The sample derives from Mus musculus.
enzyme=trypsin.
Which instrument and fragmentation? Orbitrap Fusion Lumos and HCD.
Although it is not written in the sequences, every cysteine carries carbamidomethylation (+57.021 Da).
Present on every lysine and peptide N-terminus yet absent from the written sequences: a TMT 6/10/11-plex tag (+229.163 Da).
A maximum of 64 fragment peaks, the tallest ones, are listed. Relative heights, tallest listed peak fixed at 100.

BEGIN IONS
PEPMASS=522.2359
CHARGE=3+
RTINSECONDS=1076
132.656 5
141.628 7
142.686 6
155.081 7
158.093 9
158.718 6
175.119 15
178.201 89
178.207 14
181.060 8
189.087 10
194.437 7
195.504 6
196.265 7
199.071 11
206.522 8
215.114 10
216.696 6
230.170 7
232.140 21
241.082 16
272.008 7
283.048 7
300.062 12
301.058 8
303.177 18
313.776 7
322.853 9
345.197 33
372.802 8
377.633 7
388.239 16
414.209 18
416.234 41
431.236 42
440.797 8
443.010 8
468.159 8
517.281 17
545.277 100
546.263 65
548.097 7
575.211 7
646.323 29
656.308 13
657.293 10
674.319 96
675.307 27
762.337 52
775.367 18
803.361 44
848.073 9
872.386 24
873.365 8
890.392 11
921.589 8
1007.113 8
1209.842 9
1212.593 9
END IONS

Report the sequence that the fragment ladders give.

The 3+ precursor ion, m/z 522.2359, has neutral mass 1563.686 Da.

Reading from the C-terminal end, the y series starts at water plus a proton (19.018):
y1 175.119: +156.101 = R
y2 232.140: +57.021 = G
y3 303.177: +71.037 = A
y4 431.236: +128.059 = Q
y5 546.263: +115.027 = D
y6 675.307: +129.044 = E
y7 762.337: +87.030 = S
Interval from the last y ion to the full peptide (MH+): 802.36 = a gap, not read here

b series read N-terminus first; origin at a proton (1.007):
b1 345.197: +344.190 = D with the terminal +229.16
b2 416.234: +71.037 = A
b3 545.277: +129.043 = E
b4 674.319: +129.042 = E
b5 803.361: +129.042 = E
b6 890.392: +87.031 = S

This spectrum was matched to DAEEESEDQAGR, which has a computed mass of 1563.685 Da.

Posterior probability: 0.99
Annotated peaks:
y_1 +R 175.119
y_2 +G 232.140
y_3 +A 303.177
y_4 +Q 431.236
y_5 +D 546.263
y_6 +E 675.307
y_7 +S 762.337
b_1 +D 345.197
b_2 +A 416.234
b_3 +E 545.277
b_4 +E 674.319
b_5 +E 803.361
b_6 +S 890.392
y_1-NH3 158.093
y_2-NH3 215.114
y_4-NH3 414.209
y_6-H2O 657.293
y_8-H2O 873.365
b_4-H2O 656.308
b_6-H2O 872.386
a_2 388.239
a_3 517.281
a_4 646.323
a_5 775.367
whole tag 230.170